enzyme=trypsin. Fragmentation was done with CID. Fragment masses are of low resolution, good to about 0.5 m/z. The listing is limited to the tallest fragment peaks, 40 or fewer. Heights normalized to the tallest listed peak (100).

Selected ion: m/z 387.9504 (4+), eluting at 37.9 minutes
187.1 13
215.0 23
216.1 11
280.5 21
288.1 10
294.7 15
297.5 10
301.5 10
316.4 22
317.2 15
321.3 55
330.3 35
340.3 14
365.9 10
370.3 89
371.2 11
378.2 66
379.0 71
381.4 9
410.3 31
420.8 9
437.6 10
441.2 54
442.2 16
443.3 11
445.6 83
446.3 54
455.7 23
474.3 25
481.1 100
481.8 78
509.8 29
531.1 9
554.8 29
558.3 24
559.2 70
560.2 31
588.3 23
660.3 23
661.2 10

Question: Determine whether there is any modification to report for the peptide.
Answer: None to report.

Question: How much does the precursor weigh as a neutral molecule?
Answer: Applying (m/z − 1.00728) × 4 yields 1547.772 Da.

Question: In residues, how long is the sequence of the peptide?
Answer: A total of 15 residues.

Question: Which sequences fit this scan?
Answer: KAIGAFAAADSFDHK
Certainty: 0.99
Alternatives: none close

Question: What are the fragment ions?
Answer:
481.1 → y9(2+)
370.3 → b4
445.6 → y8(2+)
321.3 → y9(3+) or b7-18(2+)
441.2 → b5
330.3 → b7(2+)
410.3 → y7(2+)
554.8 → y10(2+)
588.3 → b6
442.2 → b5+i
294.7 → b6(2+)
371.2 → b4+i
365.9 → b8(2+)

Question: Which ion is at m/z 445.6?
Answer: The ion at m/z 445.6 is y8(2+), corresponding to the last 8 residues (AADSFDHK), charge 2+.

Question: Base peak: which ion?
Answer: The m/z 481.1 peak is y9(2+), meaning the last 9 residues (AAADSFDHK), charge 2+.

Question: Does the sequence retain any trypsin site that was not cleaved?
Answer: After K1; 1 in total.

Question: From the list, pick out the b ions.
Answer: b4, b5, b6, b7 and b8.